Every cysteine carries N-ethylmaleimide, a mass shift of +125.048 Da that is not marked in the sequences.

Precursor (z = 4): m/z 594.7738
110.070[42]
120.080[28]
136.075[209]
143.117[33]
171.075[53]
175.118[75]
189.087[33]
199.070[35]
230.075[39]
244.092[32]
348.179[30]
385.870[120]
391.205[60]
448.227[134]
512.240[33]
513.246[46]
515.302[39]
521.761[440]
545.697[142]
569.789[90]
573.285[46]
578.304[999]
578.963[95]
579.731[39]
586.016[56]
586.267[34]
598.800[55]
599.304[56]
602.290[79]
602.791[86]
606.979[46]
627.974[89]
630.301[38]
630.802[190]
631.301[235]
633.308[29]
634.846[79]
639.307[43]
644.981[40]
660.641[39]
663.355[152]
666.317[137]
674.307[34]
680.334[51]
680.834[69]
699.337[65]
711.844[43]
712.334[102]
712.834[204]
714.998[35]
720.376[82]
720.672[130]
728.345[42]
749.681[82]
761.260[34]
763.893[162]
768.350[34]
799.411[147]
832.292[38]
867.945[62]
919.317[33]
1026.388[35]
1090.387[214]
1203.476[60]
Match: ESYDM[Oxidation]HASNGILFNHESPRR (99%)
Molecular formula: C100H150N32O34S; Monoisotopic mass: 2375.0713 Da; Error: -2.2 ppm; Explained intensity: 67%; Order taken from the database: H15-E16, S17-R19
Peak annotations:
578.304  y9(2+)
521.761  y8(2+)
1090.387  b10-18
136.075  Imm-Y
763.893  y13(2+)
663.355  y11(2+)
799.411  y14(2+)
545.697  b10-18(2+)
666.317  y17(3+)
448.227  y7(2+)
720.672  y18(3+)
385.870  y9(3+)
578.963  y15(3+)
569.789  y9-17(2+)
627.974  y16(3+)
749.681  y19(3+)
720.376  y12(2+)
634.846  y10(2+)
175.118  y1
867.945  y15(2+)
391.205  y6(2+)
1203.476  b11-18
513.246  y8-17(2+)
110.070  Imm-H
515.302  y4
832.292  b7-18
199.070  b2-18
761.260  b6-18
189.087  a2
919.317  b8-18
348.179  y8(3+)
120.080  Imm-F

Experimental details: Organisms in this study: Yarrowia lipolytica and Rhodotorula toruloides. Experimental condition: strain: IFO0880; material: cells; method: label-free data-dependent acquisition, Orbitrap Fusion Lumos. The enzyme used for digestion was trypsin. Peptides were fragmented with HCD.